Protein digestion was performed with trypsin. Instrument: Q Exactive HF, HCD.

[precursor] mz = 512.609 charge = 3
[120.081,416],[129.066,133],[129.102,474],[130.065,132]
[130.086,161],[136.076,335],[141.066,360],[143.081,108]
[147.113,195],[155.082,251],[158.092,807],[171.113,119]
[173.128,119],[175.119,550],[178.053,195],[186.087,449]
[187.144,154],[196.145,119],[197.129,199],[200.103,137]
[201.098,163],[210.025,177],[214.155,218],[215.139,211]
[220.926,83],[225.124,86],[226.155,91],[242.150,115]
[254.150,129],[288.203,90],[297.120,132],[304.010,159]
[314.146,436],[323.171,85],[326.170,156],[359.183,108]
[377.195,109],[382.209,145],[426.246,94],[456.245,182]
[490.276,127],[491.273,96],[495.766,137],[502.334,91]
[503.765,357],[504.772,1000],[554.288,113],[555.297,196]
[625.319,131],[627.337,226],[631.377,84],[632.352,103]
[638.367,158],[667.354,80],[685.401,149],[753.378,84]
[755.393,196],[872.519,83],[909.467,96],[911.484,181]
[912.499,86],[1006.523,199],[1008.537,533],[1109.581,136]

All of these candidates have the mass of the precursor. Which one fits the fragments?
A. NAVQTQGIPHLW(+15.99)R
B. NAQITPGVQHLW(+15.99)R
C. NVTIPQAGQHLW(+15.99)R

Answer: B

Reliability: high
Fragment annotation:
- 155.08: int(PG)
- 158.09: a2
- 175.12: y1
- 186.09: b2
- 187.14: int(IT-CO)
- 197.13: int(IT-H2O)
- 200.10: int(AQ)
- 214.16: int(QI-CO)
- 215.14: int(IT)
- 242.15: int(QI)
- 254.15: int(PGV)
- 297.12: b3-NH3
- 314.15: b3
- 359.18: y2-H2O
- 377.20: y2
- 382.21: int(PGVQ)
- 456.25: y7^2+
- 490.28: y3
- 504.77: y8^2+
- 555.30: y9^2+
- 627.34: y4
- 632.35: int(PGVQHL)
- 667.35: y11-NH3^2+
- 755.39: y5
- 911.48: y7
- 1008.54: y8
- 1109.58: y9